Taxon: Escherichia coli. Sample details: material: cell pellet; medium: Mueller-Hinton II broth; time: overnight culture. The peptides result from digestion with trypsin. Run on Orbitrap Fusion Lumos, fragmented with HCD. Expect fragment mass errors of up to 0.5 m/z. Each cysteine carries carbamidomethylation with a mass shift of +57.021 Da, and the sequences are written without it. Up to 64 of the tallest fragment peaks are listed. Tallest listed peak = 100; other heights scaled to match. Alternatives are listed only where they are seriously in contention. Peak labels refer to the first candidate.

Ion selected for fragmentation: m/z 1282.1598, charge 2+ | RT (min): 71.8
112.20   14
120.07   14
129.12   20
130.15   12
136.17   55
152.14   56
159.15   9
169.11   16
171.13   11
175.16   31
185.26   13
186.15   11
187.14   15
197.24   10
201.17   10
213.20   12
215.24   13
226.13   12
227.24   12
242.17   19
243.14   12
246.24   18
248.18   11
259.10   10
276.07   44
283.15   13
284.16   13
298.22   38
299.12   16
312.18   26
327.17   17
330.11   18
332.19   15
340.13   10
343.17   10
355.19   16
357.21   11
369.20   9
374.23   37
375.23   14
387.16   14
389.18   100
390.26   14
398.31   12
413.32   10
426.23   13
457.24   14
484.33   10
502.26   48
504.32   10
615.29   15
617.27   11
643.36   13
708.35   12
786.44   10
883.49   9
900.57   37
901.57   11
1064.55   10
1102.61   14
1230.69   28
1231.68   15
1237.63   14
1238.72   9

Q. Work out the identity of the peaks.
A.
175.16 → y1 +R
246.24 → y2 +A
375.23 → y3 +E
504.32 → y4 +E
617.27 → y5 +L
900.57 → y7 +PW
1102.61 → y9 +TT
1230.69 → y10 +K
276.07 → b2 +DC
389.18 → b3 +L
502.26 → b4 +L
615.29 → b5 +I
357.21 → y3-H2O
786.44 → y6-NH3
883.49 → y7-NH3
484.33 → b4-H2O
248.18 → a2
120.07 → immonium F
159.15 → immonium W
390.26 → b3 13C
901.57 → y7 13C
1231.68 → y10 13C

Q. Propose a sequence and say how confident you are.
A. DCLLIQLSQFDKTTPWLEEAR (confidence 90%)

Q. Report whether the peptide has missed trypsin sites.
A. 1: after K12.

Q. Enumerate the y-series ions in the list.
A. y1, y2, y3, y4, y5, y7, y9 and y10.